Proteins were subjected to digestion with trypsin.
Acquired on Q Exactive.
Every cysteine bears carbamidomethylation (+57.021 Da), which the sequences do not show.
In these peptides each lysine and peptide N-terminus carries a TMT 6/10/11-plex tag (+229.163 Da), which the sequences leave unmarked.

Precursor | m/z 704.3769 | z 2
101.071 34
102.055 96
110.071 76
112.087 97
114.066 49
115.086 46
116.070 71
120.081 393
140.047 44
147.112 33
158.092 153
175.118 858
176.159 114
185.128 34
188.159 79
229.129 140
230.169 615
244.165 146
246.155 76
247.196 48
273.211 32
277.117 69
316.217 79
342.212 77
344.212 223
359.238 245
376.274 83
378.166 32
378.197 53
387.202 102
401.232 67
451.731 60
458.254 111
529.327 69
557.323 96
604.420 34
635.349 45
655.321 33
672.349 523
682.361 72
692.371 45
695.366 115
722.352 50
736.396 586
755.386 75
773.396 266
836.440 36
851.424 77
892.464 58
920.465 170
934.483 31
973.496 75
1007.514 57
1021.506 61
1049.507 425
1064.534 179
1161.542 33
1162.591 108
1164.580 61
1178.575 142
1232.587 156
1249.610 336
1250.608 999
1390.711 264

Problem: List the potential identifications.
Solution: NGGVDTFELAR - secure, 99%

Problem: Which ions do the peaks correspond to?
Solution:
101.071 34 n/a
102.055 96 E immonium
110.071 76 n/a
112.087 97 R-NH3 immonium
114.066 49 n/a
115.086 46 n/a
116.070 71 n/a
120.081 393 F immonium
140.047 44 n/a
147.112 33 n/a
158.092 153 y1-NH3
175.118 858 y1
176.159 114 n/a
185.128 34 internal-LA
188.159 79 n/a
229.129 140 y2-NH3
230.169 615 tag ion
244.165 146 n/a
246.155 76 y2
247.196 48 n/a
273.211 32 n/a
277.117 69 internal-FE
316.217 79 a1
342.212 77 y3-NH3
344.212 223 b1
359.238 245 y3
376.274 83 n/a
378.166 32 internal-TFE
378.197 53 n/a
387.202 102 n/a
401.232 67 b2
451.731 60 n/a
458.254 111 b3
529.327 69 a4
557.323 96 b4
604.420 34 n/a
635.349 45 y5
655.321 33 b5-NH3
672.349 523 b5
682.361 72 n/a
692.371 45 n/a
695.366 115 precursor-H2O++
722.352 50 n/a
736.396 586 y6
755.386 75 b6-H2O
773.396 266 b6
836.440 36 n/a
851.424 77 y7
892.464 58 a7
920.465 170 b7
934.483 31 n/a
973.496 75 n/a
1007.514 57 y9
1021.506 61 a8
1049.507 425 b8
1064.534 179 y10
1161.542 33 n/a
1162.591 108 b9
1164.580 61 n/a
1178.575 142 n/a
1232.587 156 n/a
1249.610 336 n/a
1250.608 999 n/a
1390.711 264 n/a

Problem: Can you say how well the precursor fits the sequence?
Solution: The deviation from the calculated m/z of 704.3751 is +2.5 ppm.